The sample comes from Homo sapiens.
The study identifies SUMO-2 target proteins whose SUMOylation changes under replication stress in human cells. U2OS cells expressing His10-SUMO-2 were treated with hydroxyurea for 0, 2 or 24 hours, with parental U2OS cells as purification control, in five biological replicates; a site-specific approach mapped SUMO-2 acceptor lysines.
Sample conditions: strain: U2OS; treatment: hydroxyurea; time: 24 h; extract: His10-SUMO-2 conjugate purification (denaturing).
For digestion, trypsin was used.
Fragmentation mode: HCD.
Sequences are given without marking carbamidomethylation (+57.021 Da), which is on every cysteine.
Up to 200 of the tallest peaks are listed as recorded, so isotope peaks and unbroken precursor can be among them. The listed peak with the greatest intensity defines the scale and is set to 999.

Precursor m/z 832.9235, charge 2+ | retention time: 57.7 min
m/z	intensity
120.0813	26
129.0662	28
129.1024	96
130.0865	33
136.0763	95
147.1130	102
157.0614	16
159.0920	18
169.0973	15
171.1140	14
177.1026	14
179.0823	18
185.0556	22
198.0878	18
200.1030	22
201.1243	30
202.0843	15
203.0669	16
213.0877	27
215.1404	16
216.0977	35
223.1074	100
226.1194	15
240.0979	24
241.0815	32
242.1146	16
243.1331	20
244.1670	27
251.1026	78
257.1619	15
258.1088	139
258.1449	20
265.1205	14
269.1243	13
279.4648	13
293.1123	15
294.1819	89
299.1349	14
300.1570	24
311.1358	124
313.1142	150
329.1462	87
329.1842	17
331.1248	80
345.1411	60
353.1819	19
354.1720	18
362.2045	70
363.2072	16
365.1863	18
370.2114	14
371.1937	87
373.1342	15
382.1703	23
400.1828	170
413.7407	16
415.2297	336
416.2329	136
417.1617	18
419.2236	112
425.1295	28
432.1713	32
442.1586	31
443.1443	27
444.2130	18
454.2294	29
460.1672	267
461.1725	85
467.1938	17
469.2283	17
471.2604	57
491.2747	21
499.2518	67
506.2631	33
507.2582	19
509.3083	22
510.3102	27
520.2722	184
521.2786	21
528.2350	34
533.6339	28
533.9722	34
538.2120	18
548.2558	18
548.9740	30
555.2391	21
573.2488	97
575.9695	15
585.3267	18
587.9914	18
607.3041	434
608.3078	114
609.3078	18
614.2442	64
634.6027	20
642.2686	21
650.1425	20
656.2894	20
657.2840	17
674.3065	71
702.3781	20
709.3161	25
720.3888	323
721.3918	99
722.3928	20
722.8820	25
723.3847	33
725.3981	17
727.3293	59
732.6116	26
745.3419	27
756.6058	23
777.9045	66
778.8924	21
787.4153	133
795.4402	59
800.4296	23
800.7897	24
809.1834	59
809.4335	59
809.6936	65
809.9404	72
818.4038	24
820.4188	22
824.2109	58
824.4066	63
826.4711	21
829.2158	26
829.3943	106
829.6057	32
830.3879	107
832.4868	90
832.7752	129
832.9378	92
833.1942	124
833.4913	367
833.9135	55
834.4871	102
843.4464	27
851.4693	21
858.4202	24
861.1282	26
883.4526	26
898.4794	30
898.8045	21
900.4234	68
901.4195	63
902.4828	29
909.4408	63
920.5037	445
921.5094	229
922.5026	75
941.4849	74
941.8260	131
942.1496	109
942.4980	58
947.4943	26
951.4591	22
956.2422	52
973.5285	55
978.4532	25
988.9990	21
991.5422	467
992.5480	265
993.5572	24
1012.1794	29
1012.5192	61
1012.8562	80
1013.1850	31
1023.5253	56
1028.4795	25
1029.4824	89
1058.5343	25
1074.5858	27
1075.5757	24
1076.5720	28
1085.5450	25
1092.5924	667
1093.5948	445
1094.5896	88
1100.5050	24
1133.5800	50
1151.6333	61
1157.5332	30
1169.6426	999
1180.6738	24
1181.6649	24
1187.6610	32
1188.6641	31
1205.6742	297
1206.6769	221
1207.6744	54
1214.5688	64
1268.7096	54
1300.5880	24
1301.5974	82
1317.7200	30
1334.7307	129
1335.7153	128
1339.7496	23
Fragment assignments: 147.1130 = y1, 362.2045 = y3, 419.2236 = y4, 520.2722 = y5, 607.3041 = y6, 720.3888 = y7, 920.5037 = y9, 991.5422 = y10, 1092.5924 = y11, 1205.6742 = y12, 203.0669 = b2, 331.1248 = b3, 460.1672 = b4, 573.2488 = b5, 745.3419 = b7, 1058.5343 = b10, 129.1024 = y1-18, 130.0865 = y1-17, 257.1619 = y2-18, 258.1449 = y2-17, 702.3781 = y7-18, 973.5285 = y10-18, 1074.5858 = y11-18, 1187.6610 = y12-18, 722.8820 = y14-18^2, 723.3847 = y14-17^2, 185.0556 = b2-18, 313.1142 = b3-18, 442.1586 = b4-18, 443.1443 = b4-17, 555.2391 = b5-18, 656.2894 = b6-18, 727.3293 = b7-18, 432.1713 = a4, 824.4066 = parent-17^2, 198.0878 = internal SQ-18, 201.1243 = internal SL, 215.1404 = internal LT, 216.0977 = internal SQ, 240.0979 = internal QE-18, 243.1331 = internal EL, 258.1088 = internal QE, 345.1411 = internal SQE, 353.1819 = internal QEL-18, 371.1937 = internal QEL, 363.2072 = y3+i, 461.1725 = b4+i, 521.2786 = y5+i, 608.3078 = y6+i, 609.3078 = y6+2i, 721.3918 = y7+i, 722.3928 = y7+2i, 921.5094 = y9+i, 992.5480 = y10+i, 993.5572 = y10+2i, 1093.5948 = y11+i, 1094.5896 = y11+2i, 1188.6641 = y12-18+i, 1206.6769 = y12+i, 1207.6744 = y12+2i
Suggested sequence: DSQELTASLLSTGSQK 99%
Mods: none; Formula: C68H117N19O29; Monoisotopic mass: 1663.8265 Da; Matched intensity: 46%; Bond coverage: 12 of 15; Species: Homo sapiens; Stretches of unproven order: D1-S2, S8-L9, S14-Q15